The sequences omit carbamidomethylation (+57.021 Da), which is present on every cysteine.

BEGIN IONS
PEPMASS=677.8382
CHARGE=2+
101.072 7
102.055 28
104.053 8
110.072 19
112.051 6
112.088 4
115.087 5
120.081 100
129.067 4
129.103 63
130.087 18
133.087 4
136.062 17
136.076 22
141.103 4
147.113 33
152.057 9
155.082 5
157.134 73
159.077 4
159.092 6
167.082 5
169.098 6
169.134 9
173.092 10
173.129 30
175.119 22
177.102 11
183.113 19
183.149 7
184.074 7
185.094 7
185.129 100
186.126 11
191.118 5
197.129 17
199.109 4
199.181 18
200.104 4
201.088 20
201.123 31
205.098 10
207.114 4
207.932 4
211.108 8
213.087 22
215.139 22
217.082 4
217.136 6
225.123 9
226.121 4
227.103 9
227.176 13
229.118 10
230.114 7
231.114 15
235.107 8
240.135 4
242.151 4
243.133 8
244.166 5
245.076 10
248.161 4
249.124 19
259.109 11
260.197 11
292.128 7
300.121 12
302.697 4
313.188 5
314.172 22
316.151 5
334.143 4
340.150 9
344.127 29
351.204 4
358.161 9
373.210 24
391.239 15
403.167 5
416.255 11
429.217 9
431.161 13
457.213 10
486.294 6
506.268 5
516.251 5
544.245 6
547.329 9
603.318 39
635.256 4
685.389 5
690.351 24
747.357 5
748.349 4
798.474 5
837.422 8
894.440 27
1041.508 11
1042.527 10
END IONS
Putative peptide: LAEFGFSPDMIK
Probability correct: 99%
Close rivals: -
Modifications: none
Precursor mass error: -1.5 ppm
Protein match: Elongation factor 3 (NCU07922, Q7S9Z6)
Residues: 539-550
Protein's organism: Neurospora crassa
Neutral mass: 1353.662 Da
Order not shown by the fragments: L1-A2
Peak labels: {"y_1": 147.11, "y_2": 260.20, "y_3": 391.24, "y_4": 506.27, "y_5": 603.32, "y_6": 690.35, "y_7": 837.42, "y_8": 894.44, "y_9": 1041.51, "b_2": 185.13, "b_3": 314.17, "y_1-H2O": 129.10, "y_1-NH3": 130.09, "a_2": 157.13, "int GFS": 292.13, "int SPD": 300.12, "int EFG": 334.14, "int PDM": 344.13, "int SPDM": 431.16, "int PDMI": 457.21, "imm. E": 102.06, "imm. M": 104.05, "imm. F": 120.08}

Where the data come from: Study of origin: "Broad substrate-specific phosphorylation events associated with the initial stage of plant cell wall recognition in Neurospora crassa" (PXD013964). The sample originates from Neurospora crassa. Sample details: strain: FGSC 2489; genotype: wild type; medium: Vogel's salts, pre-grown on 2% sucrose; treatment: glucomannodextrins; dose: 2 mM; time: 2 minute; extract: IMAC phosphopeptide enrichment. Protease for the digest: trypsin. The instrument in this experiment was Q Exactive.